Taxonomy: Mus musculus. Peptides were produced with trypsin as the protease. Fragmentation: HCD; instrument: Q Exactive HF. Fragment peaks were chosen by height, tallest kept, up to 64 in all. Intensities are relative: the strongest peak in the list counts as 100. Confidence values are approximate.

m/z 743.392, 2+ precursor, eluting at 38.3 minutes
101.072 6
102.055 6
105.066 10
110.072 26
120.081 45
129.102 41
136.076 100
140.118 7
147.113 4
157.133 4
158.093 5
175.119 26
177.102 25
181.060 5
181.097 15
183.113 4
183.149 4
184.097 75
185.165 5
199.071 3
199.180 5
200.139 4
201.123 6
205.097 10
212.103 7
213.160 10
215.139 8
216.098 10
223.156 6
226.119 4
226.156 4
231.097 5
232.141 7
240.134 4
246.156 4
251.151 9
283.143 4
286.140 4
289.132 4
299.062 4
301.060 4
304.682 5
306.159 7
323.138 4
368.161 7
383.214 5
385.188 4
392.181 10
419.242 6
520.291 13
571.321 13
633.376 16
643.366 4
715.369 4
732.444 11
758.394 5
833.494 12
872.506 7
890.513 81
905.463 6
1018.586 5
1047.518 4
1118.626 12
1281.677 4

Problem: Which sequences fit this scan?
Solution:
1. GFYK[Succinyl]GTVLTLMR (prob. 99%)

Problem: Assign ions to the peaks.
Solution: immonium F = 120.081, immonium Y = 136.076, y1-17 = 158.093, y1 = 175.119, a2 = 177.102, internal TV-18 = 183.113, internal VL-28 = 185.165, internal TV = 201.123, b2 = 205.097, internal VL = 213.160, internal LT = 215.139, internal K[Succinyl]G = 286.140, y2-17 = 289.132, y2 = 306.159, b3 = 368.161, internal YK[Succinyl] = 392.181, y3 = 419.242, y4 = 520.291, y5 = 633.376, y6 = 732.444, y7 = 833.494, y8-18 = 872.506, y8 = 890.513, y9 = 1118.626, y10 = 1281.677